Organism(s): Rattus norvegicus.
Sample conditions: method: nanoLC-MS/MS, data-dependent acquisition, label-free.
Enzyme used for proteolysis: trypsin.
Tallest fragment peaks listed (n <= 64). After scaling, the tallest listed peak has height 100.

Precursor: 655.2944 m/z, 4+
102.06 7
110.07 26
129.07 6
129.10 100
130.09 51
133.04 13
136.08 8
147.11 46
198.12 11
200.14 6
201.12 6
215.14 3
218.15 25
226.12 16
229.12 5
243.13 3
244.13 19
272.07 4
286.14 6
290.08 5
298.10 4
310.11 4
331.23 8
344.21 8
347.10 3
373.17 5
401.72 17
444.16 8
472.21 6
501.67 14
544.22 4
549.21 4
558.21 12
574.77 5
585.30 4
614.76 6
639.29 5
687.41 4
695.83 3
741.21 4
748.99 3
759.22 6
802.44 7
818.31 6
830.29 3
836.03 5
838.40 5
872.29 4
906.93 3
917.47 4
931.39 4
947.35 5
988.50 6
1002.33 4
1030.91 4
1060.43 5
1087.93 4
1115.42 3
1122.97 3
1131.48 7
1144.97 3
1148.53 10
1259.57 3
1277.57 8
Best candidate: IN(deam)KEC(cam)C(cam)HGDLLEC(cam)ADDRAELAK
Match probability: 0.98
Precursor mass error: -3.3 ppm | Intensity explained: 79% | Cleavages seen: 15 of 21 | Protein: Albumin (Alb, P02770) | Precursor neutral mass: 2617.148 Da | Order not fixed by the main ion series: I1-N2, E4-C6, G8-D9, R17-E19
Ions assigned:
102.06 7 immonium E
110.07 26 immonium H
129.07 6 unassigned
129.10 100 y1-H2O
130.09 51 y1-NH3
133.04 13 immonium C(cam)
136.08 8 unassigned
147.11 46 y1
198.12 11 unassigned
200.14 6 y2-H2O
201.12 6 a2
215.14 3 internal LE-CO
218.15 25 y2
226.12 16 unassigned
229.12 5 b2
243.13 3 internal LE
244.13 19 internal N(deam)K
272.07 4 internal EC(cam)-H2O
286.14 6 internal GDL
290.08 5 internal EC(cam)
298.10 4 internal C(cam)H
310.11 4 internal HGD
331.23 8 y3
344.21 8 y6²⁺
347.10 3 internal C(cam)AD
373.17 5 internal N(deam)KE
401.72 17 y7²⁺
444.16 8 unassigned
472.21 6 internal DRAE
501.67 14 unassigned
544.22 4 unassigned
549.21 4 b9-H2O²⁺
558.21 12 b9²⁺
574.77 5 y10²⁺
585.30 4 unassigned
614.76 6 b10²⁺
639.29 5 y11²⁺
687.41 4 y6
695.83 3 y12²⁺
741.21 4 unassigned
748.99 3 unassigned
759.22 6 unassigned
802.44 7 y7
818.31 6 unassigned
830.29 3 unassigned
836.03 5 unassigned
838.40 5 y15²⁺
872.29 4 unassigned
906.93 3 y16²⁺
917.47 4 y8
931.39 4 unassigned
947.35 5 unassigned
988.50 6 y9
1002.33 4 unassigned
1030.91 4 unassigned
1060.43 5 unassigned
1087.93 4 unassigned
1115.42 3 b9
1122.97 3 y19-NH3²⁺
1131.48 7 y19²⁺
1144.97 3 unassigned
1148.53 10 y10
1259.57 3 y11-H2O
1277.57 8 y11